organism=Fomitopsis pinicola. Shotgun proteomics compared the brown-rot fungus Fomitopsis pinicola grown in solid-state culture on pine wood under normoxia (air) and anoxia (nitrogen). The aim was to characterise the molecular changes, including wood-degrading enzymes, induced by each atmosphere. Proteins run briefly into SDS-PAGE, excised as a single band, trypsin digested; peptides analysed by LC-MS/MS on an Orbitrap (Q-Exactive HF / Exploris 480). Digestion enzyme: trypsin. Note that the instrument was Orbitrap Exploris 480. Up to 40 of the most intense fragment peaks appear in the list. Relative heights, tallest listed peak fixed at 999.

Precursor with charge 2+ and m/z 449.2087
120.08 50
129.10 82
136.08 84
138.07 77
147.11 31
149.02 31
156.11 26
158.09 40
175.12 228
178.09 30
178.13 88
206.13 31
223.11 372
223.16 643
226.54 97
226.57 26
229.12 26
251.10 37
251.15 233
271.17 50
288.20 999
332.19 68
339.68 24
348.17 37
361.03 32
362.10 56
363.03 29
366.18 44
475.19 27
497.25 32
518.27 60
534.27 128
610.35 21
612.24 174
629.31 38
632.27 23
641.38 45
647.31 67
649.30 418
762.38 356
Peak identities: 147.11: y1 +K, 332.19: y3 +GQ, 518.27: y4 +W, 647.31: y5 +E, 251.10: b2 +SY, 129.10: y1-H2O, 629.31: y5-H2O, 223.11: a2, 136.08: imm(Y)
Ranked matches:
1. SYEWGQK [probable, 95%]
Calculated mass: 896.4028 Da
Precursor mass error: +0.0 ppm
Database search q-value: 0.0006
Precursor neutral mass: 896.403 Da